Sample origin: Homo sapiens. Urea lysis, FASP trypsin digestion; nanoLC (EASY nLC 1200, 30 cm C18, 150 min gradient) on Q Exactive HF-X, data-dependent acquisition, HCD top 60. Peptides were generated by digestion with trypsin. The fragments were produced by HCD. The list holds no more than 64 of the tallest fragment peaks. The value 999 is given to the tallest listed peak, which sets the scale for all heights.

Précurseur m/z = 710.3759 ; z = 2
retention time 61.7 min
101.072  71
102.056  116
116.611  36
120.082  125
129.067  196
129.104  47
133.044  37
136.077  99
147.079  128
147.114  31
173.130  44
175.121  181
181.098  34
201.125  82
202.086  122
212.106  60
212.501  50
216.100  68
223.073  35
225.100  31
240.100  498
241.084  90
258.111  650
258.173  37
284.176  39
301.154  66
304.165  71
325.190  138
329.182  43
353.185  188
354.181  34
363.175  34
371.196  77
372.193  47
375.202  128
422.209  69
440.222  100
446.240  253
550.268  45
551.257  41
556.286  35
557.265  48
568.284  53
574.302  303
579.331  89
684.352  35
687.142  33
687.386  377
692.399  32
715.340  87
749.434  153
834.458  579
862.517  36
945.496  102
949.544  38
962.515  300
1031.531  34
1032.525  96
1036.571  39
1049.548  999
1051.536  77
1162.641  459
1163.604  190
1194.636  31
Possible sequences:
* EQISQFLQAAER | 0.99
Mods: none
Formula: C61H98N18O21
Precursor error: +15.4 ppm
Bonds covered: 10 of 11
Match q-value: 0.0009
Neutral mass: 1418.737 Da
Termini: one end was not made by the enzyme
Fragment assignments: y9 (1049.55); b2 (258.11); y7 (834.46); b2-H2O (240.10); y10 (1162.64); y6 (687.39); y5 (574.30); y8 (962.52); y4 (446.24); b3-H2O (353.19); y1 (175.12); y3 (375.20); imm. F (120.08); a1 (102.06); y8-NH3 (945.50); b4-H2O (440.22); y9-NH3 (1032.53); b2-NH3 (241.08); IS internal (201.13); b3 (371.20); y2 (304.17); imm. Q (101.07); SQ internal (216.10); b5-H2O (568.28); IS-CO internal (173.13); y5-H2O (556.29); y9-H2O (1031.53)